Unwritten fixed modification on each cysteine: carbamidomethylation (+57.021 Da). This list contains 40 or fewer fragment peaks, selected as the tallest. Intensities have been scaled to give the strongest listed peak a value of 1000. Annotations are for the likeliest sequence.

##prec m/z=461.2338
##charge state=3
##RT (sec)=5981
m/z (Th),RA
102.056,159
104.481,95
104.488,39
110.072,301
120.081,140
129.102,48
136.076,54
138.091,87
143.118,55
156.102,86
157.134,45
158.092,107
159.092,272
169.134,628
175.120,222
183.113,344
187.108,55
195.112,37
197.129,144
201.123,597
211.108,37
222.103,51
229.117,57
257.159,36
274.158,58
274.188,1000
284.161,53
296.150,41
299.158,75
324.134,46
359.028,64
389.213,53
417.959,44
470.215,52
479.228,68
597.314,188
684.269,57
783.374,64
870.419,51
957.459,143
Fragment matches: 175.120 [y1+] | 274.188 [y2+] | 389.213 [y3+] | 195.112 [y3++] | 597.314 [y5+] | 299.158 [y5++] | 783.374 [y6+] | 870.419 [y7+] | 957.459 [y8+] | 479.228 [y8++] | 229.117 [b2+] | 158.092 [y1-NH3+] | 257.159 [y2-NH3+] | 211.108 [b2-H2O+] | 102.056 [a1+] | 201.123 [a2+] | 169.134 [VP-CO internal] | 187.108 [VS internal] | 197.129 [VP internal] | 284.161 [PVS internal] | 110.072 [imm H] | 159.092 [imm W]
Candidate sequences: {"EVPVSSWHADVR": "near certain"}
Mods: none | Formula: C61H92N18O19 | Mass error: +0.7 ppm | Explained intensity: 76% | Cleavages seen: 8 of 11 | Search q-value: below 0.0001 | From protein: oligopeptidase A (L490_2331, A0ABR4RG06) | Organism: Bordetella bronchiseptica | Precursor neutral mass: 1380.680 Da | Stretches of unproven order: E1-V2, P3-V4, H8-A9

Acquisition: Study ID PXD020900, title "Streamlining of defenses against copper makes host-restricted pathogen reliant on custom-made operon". Species sampled: Bordetella bronchiseptica. The sample: material: cells; medium: Stainer-Scholte medium. The protein sample was treated with trypsin for digestion. Instrument | Q Exactive.